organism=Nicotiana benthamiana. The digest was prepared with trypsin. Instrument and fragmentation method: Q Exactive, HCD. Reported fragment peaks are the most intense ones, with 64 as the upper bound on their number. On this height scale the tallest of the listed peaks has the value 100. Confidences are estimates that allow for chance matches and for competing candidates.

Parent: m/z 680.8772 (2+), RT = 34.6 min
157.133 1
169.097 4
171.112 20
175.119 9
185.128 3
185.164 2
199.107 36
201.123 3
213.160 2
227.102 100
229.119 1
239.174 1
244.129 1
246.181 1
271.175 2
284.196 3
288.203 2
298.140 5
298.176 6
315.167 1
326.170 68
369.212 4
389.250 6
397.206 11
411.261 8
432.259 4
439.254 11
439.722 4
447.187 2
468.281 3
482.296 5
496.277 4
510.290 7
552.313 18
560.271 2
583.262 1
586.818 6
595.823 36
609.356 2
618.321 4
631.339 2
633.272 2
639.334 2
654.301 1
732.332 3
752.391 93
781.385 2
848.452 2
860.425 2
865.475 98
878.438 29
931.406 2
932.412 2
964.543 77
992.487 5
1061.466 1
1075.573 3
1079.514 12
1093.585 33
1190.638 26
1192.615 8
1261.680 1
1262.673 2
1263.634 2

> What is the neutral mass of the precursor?
From (m/z − 1.00728) × 2 we get 1359.740 Da.

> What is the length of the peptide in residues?
12 residues.

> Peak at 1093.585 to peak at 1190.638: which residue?
The two peaks differ by 97.053; this matches proline (P), residue mass 97.053.

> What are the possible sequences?
VAPEVIAEYTIR
Certainty: almost certain, 99%

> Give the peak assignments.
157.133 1 int(IA-CO)
169.097 4 int(AP)
171.112 20 b2
175.119 9 y1
185.128 3 int(IA)
185.164 2 int(VI-CO)
199.107 36 int(PE-CO)
201.123 3 int(EV-CO)
213.160 2 int(VI)
227.102 100 int(PE)
229.119 1 int(EV)
239.174 1 n/a
244.129 1 n/a
246.181 1 n/a
271.175 2 y2-NH3
284.196 3 n/a
288.203 2 y2
298.140 5 int(APE)
298.176 6 n/a
315.167 1 n/a
326.170 68 int(PEV)
369.212 4 a4
389.250 6 y3
397.206 11 b4
411.261 8 n/a
432.259 4 n/a
439.254 11 int(PEVI)
439.722 4 n/a
447.187 2 n/a
468.281 3 a5
482.296 5 n/a
496.277 4 b5
510.290 7 int(PEVIA)
552.313 18 y4
560.271 2 n/a
583.262 1 n/a
586.818 6 y10-H2O 2+
595.823 36 y10 2+
609.356 2 b6
618.321 4 n/a
631.339 2 y11 2+
633.272 2 n/a
639.334 2 int(PEVIAE)
654.301 1 n/a
732.332 3 n/a
752.391 93 y6
781.385 2 n/a
848.452 2 y7-NH3
860.425 2 n/a
865.475 98 y7
878.438 29 n/a
931.406 2 n/a
932.412 2 n/a
964.543 77 y8
992.487 5 n/a
1061.466 1 n/a
1075.573 3 y9-H2O
1079.514 12 n/a
1093.585 33 y9
1190.638 26 y10
1192.615 8 n/a
1261.680 1 y11
1262.673 2 y11 iso1
1263.634 2 n/a
Probable co-eluting peptide: VALSNPYGEWVK/2 at m/z 681.86, with y2 246.181, b3 284.196, y3 432.259, y5 618.321, y6 781.385, y7 878.438, y8 992.487, y9 1079.514, y11 1263.634